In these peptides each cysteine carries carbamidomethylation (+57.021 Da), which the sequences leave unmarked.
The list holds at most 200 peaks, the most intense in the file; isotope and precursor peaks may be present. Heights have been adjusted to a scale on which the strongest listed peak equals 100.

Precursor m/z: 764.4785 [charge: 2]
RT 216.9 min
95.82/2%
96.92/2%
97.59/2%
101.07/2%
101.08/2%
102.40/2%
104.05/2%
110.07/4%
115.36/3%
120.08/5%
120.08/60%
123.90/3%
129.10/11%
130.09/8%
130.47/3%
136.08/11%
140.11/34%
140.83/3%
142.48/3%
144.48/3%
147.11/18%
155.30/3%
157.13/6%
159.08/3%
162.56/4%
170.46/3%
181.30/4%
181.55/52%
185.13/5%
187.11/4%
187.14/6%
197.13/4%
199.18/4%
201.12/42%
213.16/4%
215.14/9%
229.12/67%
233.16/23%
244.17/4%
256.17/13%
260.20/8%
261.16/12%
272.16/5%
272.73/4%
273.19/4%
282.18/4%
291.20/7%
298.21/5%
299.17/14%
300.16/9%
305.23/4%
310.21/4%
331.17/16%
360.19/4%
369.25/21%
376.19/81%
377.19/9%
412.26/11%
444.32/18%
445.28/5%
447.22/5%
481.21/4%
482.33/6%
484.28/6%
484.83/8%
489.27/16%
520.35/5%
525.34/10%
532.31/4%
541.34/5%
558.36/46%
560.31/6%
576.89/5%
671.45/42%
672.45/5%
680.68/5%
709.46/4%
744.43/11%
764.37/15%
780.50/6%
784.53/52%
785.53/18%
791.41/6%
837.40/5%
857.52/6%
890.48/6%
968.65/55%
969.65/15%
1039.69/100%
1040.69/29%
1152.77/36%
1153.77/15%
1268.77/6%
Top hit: DLFIAK(prop)LLNK(prop)LK
Conf.: 0.90
Competing matches: n/a
Modifications: propionylation on K6 and propionylation on K10
Formula: C74H126N16O18
Monoisotopic mass: 1526.9436 Da
Share of listed intensity explained: 75%
Cleavages seen: 10 of 11
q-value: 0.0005
Taxon: Homo sapiens
Measured neutral mass: 1526.942 Da
Residues whose order the peaks leave open: D1-L2
Peak annotations: y8 at 1039.69, b3 at 376.19, b2 at 229.12, immonium F at 120.08, y7 at 968.65, y6 at 784.53, y4 at 558.36, y5 at 671.45, a2 at 201.12, y9 at 1152.77, y8 M+1 at 1040.69, internal-LF-CO at 233.16, internal-IAK(prop) at 369.25, y1 at 147.11, y6 M+1 at 785.53, y3 at 444.32, b4 at 489.27, y7 M+1 at 969.65, y9 M+1 at 1153.77, internal-NK(prop) at 299.17, internal-AK(prop) at 256.17, internal-LF at 261.16, b6 at 744.43, internal-LNK(prop) at 412.26, y1-H2O at 129.10, internal-K(prop)LLN at 525.34, b3 M+1 at 377.19, y2 at 260.20, y1-NH3 at 130.09, y7 2+ at 484.83, b5 at 560.31, b10 at 1268.77, b7 at 857.52, internal-IA-CO at 157.13, internal-IAK(prop)L at 482.33, y5 M+1 at 672.45, internal-K(prop)L at 298.21, internal-LFIA at 445.28, y4-NH3 at 541.34, internal-IA at 185.13, y9 2+ at 576.89, y8 2+ at 520.35, a5 at 532.31

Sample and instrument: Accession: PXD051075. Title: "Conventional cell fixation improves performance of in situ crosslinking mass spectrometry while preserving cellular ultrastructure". Organisms in this study: Escherichia coli and Homo sapiens. The sample: strain: A549; material: cells; treatment: 4% formaldehyde fixation; dose: 1 mM labeling reagent; time: 30 min labeling; medium: Ham's F-12K with 10% FBS. The peptides come from proteins digested with trypsin. Run on Orbitrap Eclipse, fragmented with HCD.